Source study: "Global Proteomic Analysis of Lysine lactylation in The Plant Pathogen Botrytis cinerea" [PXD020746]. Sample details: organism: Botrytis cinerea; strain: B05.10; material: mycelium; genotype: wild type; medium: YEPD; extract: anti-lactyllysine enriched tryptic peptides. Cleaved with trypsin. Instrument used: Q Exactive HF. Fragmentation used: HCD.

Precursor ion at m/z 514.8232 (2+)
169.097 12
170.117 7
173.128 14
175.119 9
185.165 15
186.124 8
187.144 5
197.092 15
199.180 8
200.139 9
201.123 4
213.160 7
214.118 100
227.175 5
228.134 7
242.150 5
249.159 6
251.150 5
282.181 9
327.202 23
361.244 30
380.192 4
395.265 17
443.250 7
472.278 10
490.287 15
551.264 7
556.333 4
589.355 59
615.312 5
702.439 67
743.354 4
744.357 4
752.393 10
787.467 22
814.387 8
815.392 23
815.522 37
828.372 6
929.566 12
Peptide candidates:
1. VNIIVEK[hydroxyisobutyryl]K (confidence 0.75)
2. VNIIVEKK[hydroxyisobutyryl] (confidence 0.10)
Localization is not certain.
Peak assignments under the best match:
mz,ion
185.165,internal-IV-CO
186.124,a2
197.092,b2-NH3
199.180,internal-II-CO
200.139,internal-NI-CO
213.160,internal-IV
214.118,b2
227.175,internal-II
228.134,internal-NI
327.202,b3
361.244,y2
443.250,internal-VEK[hydroxyisobutyryl]
472.278,y3-H2O
490.287,y3
556.333,internal-IVEK[hydroxyisobutyryl]
589.355,y4
702.439,y5
815.522,y6
929.566,y7